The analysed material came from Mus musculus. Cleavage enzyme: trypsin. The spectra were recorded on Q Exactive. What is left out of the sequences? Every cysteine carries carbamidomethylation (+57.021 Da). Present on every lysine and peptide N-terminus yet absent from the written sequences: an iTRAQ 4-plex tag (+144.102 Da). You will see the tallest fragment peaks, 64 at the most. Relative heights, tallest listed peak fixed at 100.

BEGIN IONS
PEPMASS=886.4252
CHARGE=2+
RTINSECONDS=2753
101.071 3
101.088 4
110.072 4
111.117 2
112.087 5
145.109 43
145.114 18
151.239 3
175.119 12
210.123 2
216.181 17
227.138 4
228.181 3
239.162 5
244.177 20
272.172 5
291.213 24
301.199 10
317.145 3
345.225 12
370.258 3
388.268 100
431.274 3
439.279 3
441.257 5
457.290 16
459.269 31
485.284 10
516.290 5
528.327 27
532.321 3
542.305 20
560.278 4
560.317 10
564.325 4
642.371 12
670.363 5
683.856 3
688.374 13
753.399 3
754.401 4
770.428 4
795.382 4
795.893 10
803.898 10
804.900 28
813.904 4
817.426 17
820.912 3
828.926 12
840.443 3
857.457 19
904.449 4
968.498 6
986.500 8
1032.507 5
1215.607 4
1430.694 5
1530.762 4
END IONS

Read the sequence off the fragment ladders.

The neutral mass of the precursor (m/z 886.4252, 2+) is 1770.836 Da.

b series | from N-terminus | start H+ (1.007):
b1 244.177: +243.170 = V with the terminal +144.10
b2 345.225: +101.048 = T
b3 459.269: +114.044 = N
b4 560.317: +101.048 = T
b5 688.374: +128.057 = Q
b6 817.426: +129.052 = E
b7 904.449: +87.023 = S
b8 1032.507: +128.058 = Q
How far from the last b ion to MH+ minus water? 721.33 = an unresolved gap

Reading, N- to C-terminus: VTNTQESQ[721.33 Da] (unresolved stretches are given as masses).

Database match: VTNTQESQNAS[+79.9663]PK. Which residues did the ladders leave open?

NAS[+79.9663]PK[+144.1021] accounts for the 721.33 gap (calc. 721.328).
Whole peptide: calculated 1770.839 Da, measured 1770.836.

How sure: 99%
Identified fragments: {"imm Q": 101.071, "tag ion": 145.109, "a_1": 216.181, "b_1": 244.177, "y_1": 291.213, "internal TNT": 317.145, "b_2": 345.225, "y_2-H2O": 370.258, "y_2": 388.268, "a_3": 431.274, "b_3-H2O": 441.257, "y_3-H3PO4": 457.290, "b_3": 459.269, "y_4-H3PO4": 528.327, "a_4": 532.321, "b_4-H2O": 542.305, "b_4": 560.317, "y_5-H3PO4": 642.371, "b_5-H2O": 670.363, "b_5": 688.374, "y_6-H3PO4": 770.428, "b_6": 817.426, "y_7-H3PO4": 857.457, "b_7": 904.449, "y_8-H3PO4": 986.500, "b_8": 1032.507, "y_10-H3PO4": 1215.607, "y_12-H3PO4": 1430.694}